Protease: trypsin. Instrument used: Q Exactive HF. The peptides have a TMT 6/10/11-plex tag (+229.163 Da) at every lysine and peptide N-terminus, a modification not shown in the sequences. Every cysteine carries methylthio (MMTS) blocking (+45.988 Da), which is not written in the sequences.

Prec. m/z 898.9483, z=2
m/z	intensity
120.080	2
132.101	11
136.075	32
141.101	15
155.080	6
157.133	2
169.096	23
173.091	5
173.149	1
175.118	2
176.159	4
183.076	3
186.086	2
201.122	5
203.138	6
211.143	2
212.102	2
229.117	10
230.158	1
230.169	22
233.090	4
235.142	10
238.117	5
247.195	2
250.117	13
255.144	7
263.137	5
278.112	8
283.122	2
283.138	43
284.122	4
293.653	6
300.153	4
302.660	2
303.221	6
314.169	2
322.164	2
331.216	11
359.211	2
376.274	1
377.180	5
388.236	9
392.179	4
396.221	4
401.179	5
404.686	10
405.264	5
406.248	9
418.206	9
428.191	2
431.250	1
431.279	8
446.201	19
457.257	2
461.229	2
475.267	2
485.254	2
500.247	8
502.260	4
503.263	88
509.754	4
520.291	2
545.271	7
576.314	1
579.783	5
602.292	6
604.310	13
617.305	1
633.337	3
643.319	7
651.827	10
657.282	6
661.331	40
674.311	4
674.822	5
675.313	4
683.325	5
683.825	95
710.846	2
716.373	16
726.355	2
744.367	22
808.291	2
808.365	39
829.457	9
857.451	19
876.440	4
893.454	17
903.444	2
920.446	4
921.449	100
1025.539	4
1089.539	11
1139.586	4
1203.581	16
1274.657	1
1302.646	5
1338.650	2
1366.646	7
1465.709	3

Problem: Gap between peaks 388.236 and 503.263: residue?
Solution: The difference is 115.027, which corresponds to aspartate (D), residue mass 115.027.

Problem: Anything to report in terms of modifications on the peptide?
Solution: Yes - oxidation on M6.

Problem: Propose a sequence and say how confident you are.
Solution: TGDTGM[Oxidation]LPANYVEAI (confidence 0.99)

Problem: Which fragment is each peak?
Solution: 132.101 -> y1 | 136.075 -> immonium Y | 141.101 -> internal-PA-CO | 169.096 -> internal-PA | 186.086 -> internal-AN | 201.122 -> internal-VE-CO | 203.138 -> y2 | 211.143 -> internal-LP | 229.117 -> internal-VE | 230.169 -> tag ion | 235.142 -> internal-YV-CO | 250.117 -> internal-NY-CO | 263.137 -> internal-YV | 278.112 -> internal-NY | 283.138 -> internal-PAN | 300.153 -> internal-VEA | 303.221 -> a1 | 314.169 -> y3-H2O | 331.216 -> b1 | 377.180 -> internal-NYV | 388.236 -> b2 | 392.179 -> internal-YVE | 396.221 -> internal-LPAN | 431.250 -> y4 | 446.201 -> internal-PANY | 475.267 -> a3 | 485.254 -> b3-H2O | 503.263 -> b3 | 545.271 -> internal-PANYV | 576.314 -> a4 | 604.310 -> b4 | 633.337 -> a5 | 643.319 -> b5-H2O | 661.331 -> b5 | 674.311 -> internal-PANYVE | 744.367 -> b6-CH4SO | 808.365 -> b6 | 857.451 -> b7-CH4SO | 876.440 -> y8 | 893.454 -> a7 | 903.444 -> b7-H2O | 921.449 -> b7 | 1025.539 -> b9-CH4SO | 1089.539 -> b9 | 1139.586 -> b10-CH4SO | 1203.581 -> b10 | 1302.646 -> b11-CH4SO | 1338.650 -> a11 | 1366.646 -> b11 | 1465.709 -> b12

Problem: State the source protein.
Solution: LIM and SH3 domain protein 1 (Lasp1, Q61792, Mus musculus), residues 249 to 263; number of other genes with the same peptide: 1.